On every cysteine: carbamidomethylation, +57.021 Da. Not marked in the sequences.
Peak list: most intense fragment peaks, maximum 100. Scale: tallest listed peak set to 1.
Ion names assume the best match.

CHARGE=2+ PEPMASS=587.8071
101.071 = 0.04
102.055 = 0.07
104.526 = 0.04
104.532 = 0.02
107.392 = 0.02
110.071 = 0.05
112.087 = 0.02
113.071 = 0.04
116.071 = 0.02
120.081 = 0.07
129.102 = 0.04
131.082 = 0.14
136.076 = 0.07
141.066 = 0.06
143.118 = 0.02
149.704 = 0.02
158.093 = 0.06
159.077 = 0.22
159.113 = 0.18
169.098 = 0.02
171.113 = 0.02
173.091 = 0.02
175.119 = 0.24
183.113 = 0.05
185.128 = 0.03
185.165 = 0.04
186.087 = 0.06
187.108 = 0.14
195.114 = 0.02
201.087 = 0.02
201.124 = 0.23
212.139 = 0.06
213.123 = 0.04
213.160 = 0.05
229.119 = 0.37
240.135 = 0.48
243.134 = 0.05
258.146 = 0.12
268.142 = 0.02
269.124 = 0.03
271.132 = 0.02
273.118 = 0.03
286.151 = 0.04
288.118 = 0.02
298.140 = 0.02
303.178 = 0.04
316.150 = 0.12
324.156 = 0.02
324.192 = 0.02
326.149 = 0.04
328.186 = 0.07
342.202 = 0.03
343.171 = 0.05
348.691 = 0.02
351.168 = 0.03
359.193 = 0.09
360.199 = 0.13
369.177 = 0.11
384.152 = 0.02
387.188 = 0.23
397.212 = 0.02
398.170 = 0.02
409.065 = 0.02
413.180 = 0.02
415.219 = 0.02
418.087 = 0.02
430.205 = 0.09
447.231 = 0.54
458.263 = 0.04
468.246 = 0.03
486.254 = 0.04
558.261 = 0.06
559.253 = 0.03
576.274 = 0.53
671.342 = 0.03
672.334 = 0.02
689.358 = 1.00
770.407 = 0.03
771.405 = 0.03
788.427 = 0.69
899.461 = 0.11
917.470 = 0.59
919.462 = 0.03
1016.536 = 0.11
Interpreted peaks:
y1 +R	175.119
y2 +Q	303.178
y3 +G	360.199
y4 +S	447.231
y5 +E	576.274
y6 +L	689.358
y7 +V	788.427
y8 +E	917.470
y9 +V	1016.536
b2 +AS	159.077
b3 +V	258.146
b4 +E	387.188
b5 +V	486.254
y1-NH3	158.093
y2-NH3	286.151
y3-NH3	343.171
y4-NH3	430.205
y5-H2O	558.261
y5-NH3	559.253
y6-H2O	671.342
y6-NH3	672.334
y7-NH3	771.405
y8-H2O	899.461
b2-H2O	141.066
b3-H2O	240.135
b4-H2O	369.177
b5-H2O	468.246
a2	131.082
a4	359.193
a5	458.263
internal SV-CO	159.113
internal SV-H2O	169.098
internal VL-CO	185.165
internal GQ	186.087
internal SV	187.108
internal VE-CO	201.124
internal VL	213.160
internal VE	229.119
internal LE	243.134
internal SGQ	273.118
internal SVE-H2O	298.140
internal SVE	316.150
internal EVL-H2O	324.192
internal VEV	328.186
internal EVL	342.202
internal SVEV	415.219
imm Q	101.071
imm E	102.055
imm R-NH3	112.087
Putative peptide: ASVEVLESGQR
Confidence: 99%
Also possible: none found
Calculated monoisotopic mass: 1173.5990 Da; Precursor error: +0.6 ppm; Matched intensity: 88%; Bonds covered: 9 of 10; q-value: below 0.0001; Protein: Glutathione-binding protein GsiB (gsiB, A0ABR4RKG1); Taxon: Bordetella bronchiseptica; Precursor neutral mass: 1173.600 Da; Order not fixed by the main ion series: A1-S2

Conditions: Sample species: Bordetella bronchiseptica. The sample: material: cells; medium: Stainer-Scholte medium. Enzyme used for proteolysis: trypsin. The measurements were made on Q Exactive.